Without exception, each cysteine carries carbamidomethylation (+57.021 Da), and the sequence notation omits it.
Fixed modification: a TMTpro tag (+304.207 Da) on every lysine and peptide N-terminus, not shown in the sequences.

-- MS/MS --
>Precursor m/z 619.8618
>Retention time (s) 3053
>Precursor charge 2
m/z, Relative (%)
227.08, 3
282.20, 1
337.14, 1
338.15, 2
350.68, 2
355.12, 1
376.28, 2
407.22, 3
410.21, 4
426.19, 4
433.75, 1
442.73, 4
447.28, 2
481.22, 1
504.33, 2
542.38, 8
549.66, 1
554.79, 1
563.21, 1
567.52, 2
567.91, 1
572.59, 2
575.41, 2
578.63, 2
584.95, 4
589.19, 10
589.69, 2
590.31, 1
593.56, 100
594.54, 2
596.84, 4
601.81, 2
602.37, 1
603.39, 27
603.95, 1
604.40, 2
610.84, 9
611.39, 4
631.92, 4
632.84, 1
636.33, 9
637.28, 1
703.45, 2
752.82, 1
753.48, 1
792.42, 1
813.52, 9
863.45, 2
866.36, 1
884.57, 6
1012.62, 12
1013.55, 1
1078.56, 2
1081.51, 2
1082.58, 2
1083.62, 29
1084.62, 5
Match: AAGVPIAQAH, probability 0.99
Mods: only the fixed ones
Elemental formula: C49[13C]7H92N14[15N]2O15
Bonds covered: 6 of 9
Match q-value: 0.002
Protein match: 2-oxoglutarate oxidoreductase, alpha subunit (KY5_4744c, A0A291QDR7)
Protein positions: 564-573
Taxon: Streptomyces formicae
Measured neutral mass: 1237.709 Da
Termini: one end was not made by the enzyme
Residues the ladder does not order: A2-V4, P5-I6
Marked peaks:
- y2, 227.08
- b1, 376.28
- y4, 426.19
- b4, 603.39
- prec-H2O(2+), 610.84
- y6, 636.33
- y6 M+1, 637.28
- b6, 813.52
- y9, 863.45
- b7, 884.57
- b8, 1012.62
- b8 M+1, 1013.55
- b9, 1083.62
- b9 M+1, 1084.62

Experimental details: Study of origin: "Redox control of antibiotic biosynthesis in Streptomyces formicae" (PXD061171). Organism(s): Streptomyces formicae. Cleaved with trypsin. Fragmentation: CID; instrument: Orbitrap Eclipse. The fragment scans are low resolution (about ±0.5 m/z).